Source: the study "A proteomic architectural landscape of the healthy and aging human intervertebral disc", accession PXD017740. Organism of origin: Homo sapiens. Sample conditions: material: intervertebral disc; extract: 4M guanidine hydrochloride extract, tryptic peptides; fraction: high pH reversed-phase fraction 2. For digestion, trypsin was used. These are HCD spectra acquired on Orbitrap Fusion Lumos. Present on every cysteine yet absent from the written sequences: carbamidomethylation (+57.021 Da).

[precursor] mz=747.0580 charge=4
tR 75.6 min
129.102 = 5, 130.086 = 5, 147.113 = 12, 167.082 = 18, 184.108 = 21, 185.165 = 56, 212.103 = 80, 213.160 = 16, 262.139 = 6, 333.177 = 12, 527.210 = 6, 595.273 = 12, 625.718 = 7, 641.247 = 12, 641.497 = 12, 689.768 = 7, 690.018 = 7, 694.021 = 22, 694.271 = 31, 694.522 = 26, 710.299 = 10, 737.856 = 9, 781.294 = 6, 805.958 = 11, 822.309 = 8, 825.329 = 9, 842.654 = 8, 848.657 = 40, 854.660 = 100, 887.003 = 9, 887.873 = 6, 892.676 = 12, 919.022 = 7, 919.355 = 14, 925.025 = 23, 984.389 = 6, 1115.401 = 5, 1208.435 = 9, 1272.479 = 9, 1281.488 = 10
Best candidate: LVPNPGQEDADRDGVGDVCQDDFDADK with a calcium ion in place of two protons (+37.947 Da) (unlocalised)
Conf.: uncertain
Neutral mass: 2984.203 Da
Assigned peaks:
129.102  y1-H2O
130.086  y1-NH3
147.113  y1
184.108  int PN-CO
185.165  a2
212.103  int PN
213.160  b2
262.139  y2
333.177  y3
527.210  int PGQED
595.273  y5
694.021  y25++++
694.271  y25++++ isotope
694.522  y25++++ 2nd isotope
710.299  y6
822.309  y22+++
825.329  y7
854.660  y23+++
892.676  y24+++
925.025  y25+++
1272.479  y23-H2O++
1281.488  y23++